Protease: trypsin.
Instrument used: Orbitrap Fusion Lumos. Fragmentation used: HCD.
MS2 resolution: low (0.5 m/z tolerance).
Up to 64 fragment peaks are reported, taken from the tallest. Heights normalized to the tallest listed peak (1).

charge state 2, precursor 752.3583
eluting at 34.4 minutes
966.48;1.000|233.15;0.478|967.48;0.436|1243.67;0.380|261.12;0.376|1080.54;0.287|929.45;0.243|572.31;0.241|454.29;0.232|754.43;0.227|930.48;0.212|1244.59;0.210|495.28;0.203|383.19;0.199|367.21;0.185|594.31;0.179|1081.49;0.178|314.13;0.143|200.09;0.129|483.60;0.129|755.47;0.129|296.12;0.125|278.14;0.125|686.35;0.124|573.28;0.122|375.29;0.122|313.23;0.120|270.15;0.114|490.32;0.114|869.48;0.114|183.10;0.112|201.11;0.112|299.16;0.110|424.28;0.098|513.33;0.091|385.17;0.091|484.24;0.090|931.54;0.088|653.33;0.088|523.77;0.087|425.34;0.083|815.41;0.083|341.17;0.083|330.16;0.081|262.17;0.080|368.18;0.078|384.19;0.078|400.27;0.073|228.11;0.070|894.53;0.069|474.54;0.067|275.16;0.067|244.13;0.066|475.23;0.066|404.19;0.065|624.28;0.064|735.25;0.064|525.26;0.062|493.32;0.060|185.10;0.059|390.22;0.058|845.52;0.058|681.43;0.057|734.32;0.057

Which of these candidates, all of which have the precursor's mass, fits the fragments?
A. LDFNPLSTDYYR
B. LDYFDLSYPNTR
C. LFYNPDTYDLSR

Result: C, LFYNPDTYDLSR.

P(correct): 0.99
Fragment assignments: 966.48 [y(8)]; 233.15 [a(2)]; 967.48 [y(8) 13C]; 1243.67 [y(10)]; 261.12 [b(2)]; 1080.54 [y(9)]; 754.43 [y(6)]; 1244.59 [y(10) 13C]; 1081.49 [y(9) 13C]; 755.47 [y(6) 13C]; 375.29 [y(3)]; 490.32 [y(4)]; 869.48 [y(7)]; 424.28 [b(3)]; 653.33 [y(5)]; 262.17 [y(2)]